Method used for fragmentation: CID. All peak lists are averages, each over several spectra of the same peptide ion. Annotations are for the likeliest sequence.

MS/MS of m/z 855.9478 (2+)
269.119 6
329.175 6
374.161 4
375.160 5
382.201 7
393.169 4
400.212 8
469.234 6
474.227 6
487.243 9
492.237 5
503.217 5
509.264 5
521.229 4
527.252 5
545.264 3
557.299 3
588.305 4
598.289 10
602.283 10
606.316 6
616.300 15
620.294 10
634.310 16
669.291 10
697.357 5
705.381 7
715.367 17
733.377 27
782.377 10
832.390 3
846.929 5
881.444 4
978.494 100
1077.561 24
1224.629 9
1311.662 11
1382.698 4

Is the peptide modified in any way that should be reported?
Yes (carbamidomethylation on C12).

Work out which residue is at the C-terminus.
Lysine [K].

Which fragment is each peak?
509.264 [y5], 669.291 [y6 +C[+57.0215]], 782.377 [y7 +L], 881.444 [y8 +V], 978.494 [y9 +P], 1077.561 [y10 +V], 1224.629 [y11 +F], 1311.662 [y12 +S], 1382.698 [y13 +A], 329.175 [b4], 400.212 [b5 +A], 487.243 [b6 +S], 634.310 [b7 +F], 733.377 [b8 +V], 492.237 [y5-NH3], 382.201 [b5-H2O], 469.234 [b6-H2O], 616.300 [b7-H2O], 715.367 [b8-H2O], 606.316 [a7], 705.381 [a8], 846.929 [prec-H2O 2+], 393.169 [int SASF], 527.252 [int PVLC[+57.0215]G]

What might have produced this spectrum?
1. GAISASFVPVLC[+57.0215]GSAFK [0.99]

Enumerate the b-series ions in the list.
b4, b5, b6, b7 and b8.

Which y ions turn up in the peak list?
y5, y6, y7, y8, y9, y10, y11, y12 and y13.

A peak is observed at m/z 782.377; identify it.
The signal at m/z 782.377 is annotated y7: the last 7 residues (LCGSAFK), charge 1+.